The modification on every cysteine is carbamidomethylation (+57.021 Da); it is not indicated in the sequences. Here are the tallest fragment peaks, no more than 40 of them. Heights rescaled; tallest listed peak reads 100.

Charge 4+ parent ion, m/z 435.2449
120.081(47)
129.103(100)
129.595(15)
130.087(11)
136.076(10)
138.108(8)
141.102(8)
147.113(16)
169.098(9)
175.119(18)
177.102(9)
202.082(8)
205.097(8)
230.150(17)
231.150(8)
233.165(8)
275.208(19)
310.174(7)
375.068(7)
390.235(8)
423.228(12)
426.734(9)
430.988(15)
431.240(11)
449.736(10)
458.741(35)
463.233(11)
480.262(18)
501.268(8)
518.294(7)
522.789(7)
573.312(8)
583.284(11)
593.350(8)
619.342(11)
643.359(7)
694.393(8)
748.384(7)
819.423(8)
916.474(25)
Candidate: KFGFITKPAETQDKK
Conf.: high
Could also be: none found
Precursor mass error: +2.5 ppm
Matched intensity: 83%
Bonds covered: 11 of 14
Source protein: 5'-3' exoribonuclease 1 (XRN1, P22147)
Species: Saccharomyces cerevisiae
Precursor neutral mass: 1736.950 Da
Assignments: immonium F = 120.081 | y1-H2O = 129.103 | y2-NH3++ = 129.595 | y1-NH3 = 130.087 | y2++ = 138.108 | int PA-CO = 141.102 | y1 = 147.113 | int PA = 169.098 | int FG-CO = 177.102 | int FG = 205.097 | int TK = 230.150 | y2 = 275.208 | y5++ = 310.174 | y3 = 390.235 | parent-NH3++++ = 430.988 | parent-NH3++++ M+1 = 431.240 | y8-H2O++ = 449.736 | y8++ = 458.741 | b4-NH3 = 463.233 | b4 = 480.262 | y4-NH3 = 501.268 | y4 = 518.294 | y9++ = 522.789 | y10++ = 573.312 | b5 = 593.350 | y5 = 619.342 | b6 = 694.393 | y6 = 748.384 | y7 = 819.423 | y8 = 916.474

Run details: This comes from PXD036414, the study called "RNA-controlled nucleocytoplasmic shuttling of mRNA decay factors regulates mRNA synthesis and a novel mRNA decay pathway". The sample was taken from Saccharomyces cerevisiae. FLAG-tagged Xrn1 interactome affinity purified from yeast, separated by SDS-PAGE, in-gel trypsin digestion, LC-MS/MS on Q Exactive. Conditions of this sample: treatment: anti-FLAG pull-down (bait Xrn1-FLAG); extract: SDS-PAGE in-gel tryptic digest. Digestion protease: trypsin. How were the spectra acquired? On Q Exactive, using HCD.